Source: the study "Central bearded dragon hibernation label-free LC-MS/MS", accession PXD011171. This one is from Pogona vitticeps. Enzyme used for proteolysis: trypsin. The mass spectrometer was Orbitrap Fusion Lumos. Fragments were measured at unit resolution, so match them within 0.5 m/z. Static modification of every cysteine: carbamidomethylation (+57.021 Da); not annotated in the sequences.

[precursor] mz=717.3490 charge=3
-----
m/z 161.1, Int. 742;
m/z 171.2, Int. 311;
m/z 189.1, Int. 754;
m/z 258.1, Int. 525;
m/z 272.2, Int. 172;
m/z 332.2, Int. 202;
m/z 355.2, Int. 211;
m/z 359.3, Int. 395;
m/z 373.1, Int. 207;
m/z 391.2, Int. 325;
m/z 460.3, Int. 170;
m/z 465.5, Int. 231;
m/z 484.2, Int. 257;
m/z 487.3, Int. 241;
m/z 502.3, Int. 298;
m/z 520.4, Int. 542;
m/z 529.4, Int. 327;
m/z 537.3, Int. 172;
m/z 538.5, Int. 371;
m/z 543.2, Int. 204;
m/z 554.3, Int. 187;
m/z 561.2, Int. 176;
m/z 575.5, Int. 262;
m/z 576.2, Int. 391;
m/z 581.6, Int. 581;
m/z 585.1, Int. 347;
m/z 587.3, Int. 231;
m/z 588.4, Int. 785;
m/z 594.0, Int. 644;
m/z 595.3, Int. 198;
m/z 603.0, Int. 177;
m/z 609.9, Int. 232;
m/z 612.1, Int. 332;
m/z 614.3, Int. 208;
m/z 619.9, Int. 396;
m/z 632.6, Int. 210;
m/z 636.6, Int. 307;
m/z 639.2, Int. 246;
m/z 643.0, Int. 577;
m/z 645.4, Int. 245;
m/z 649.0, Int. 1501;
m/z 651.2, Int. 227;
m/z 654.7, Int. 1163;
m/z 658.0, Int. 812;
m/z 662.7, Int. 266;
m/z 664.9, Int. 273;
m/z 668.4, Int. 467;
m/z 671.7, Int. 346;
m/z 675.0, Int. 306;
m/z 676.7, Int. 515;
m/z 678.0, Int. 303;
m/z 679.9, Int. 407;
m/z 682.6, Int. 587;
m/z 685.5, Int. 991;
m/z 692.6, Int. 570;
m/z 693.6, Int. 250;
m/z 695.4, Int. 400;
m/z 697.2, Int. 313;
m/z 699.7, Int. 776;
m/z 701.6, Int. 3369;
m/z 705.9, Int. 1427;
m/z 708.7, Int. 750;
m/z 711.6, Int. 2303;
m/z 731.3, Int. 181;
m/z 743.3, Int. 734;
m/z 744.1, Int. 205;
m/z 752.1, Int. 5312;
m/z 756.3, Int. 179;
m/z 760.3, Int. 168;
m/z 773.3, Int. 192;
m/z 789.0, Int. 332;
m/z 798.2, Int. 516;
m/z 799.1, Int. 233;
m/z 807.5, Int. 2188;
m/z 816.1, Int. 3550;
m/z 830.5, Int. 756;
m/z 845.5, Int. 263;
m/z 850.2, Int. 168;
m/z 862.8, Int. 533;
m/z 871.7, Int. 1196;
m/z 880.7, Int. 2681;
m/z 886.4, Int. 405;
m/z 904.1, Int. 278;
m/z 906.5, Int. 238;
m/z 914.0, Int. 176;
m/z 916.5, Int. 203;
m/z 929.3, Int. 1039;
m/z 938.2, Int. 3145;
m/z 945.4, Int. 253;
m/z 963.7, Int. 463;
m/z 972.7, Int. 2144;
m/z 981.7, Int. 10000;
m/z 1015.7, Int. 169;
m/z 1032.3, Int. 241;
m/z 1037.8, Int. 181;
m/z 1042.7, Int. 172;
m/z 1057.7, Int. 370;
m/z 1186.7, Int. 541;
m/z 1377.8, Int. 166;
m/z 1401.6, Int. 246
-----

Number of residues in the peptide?
Number of residues: 19.

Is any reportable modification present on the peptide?
None.

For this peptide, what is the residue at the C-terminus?
Arginine, R.

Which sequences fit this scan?
STSDEQTSQEQVNKTKSPR
Match confidence: confident

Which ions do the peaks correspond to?
161.1 [a2+], 189.1 [b2+], 272.2 [y2+], 391.2 [b4+], 487.3 [y4+], 529.4 [y9++], 588.4 [y5+], 594.0 [y10++], 649.0 [y11-H2O++ or y17-H2O+++], 654.7 [y17+++], 658.0 [y11++], 701.6 [y12++], 711.6 [precursor-H2O+++], 752.1 [y13++], 816.1 [y14++], 830.5 [y7+], 871.7 [y15-H2O++], 880.7 [y15++], 929.3 [y16-H2O++ or y8+], 938.2 [y16++], 972.7 [y17-H2O++], 981.7 [y17++], 1032.3 [y18++], 1057.7 [y9+], 1186.7 [y10+], 1401.6 [y12+]

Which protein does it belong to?
Formin-like protein 1 isoform X1 (FMNL1, A0ABM5GRH5), residues 491 to 509.

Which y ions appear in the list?
y2, y4, y5, y7, y9, y10, y11, y12, y13, y14, y15, y16, y17 and y18.

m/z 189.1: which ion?
Identity of m/z 189.1: b2+ - the first 2 residues (ST), charge 1+.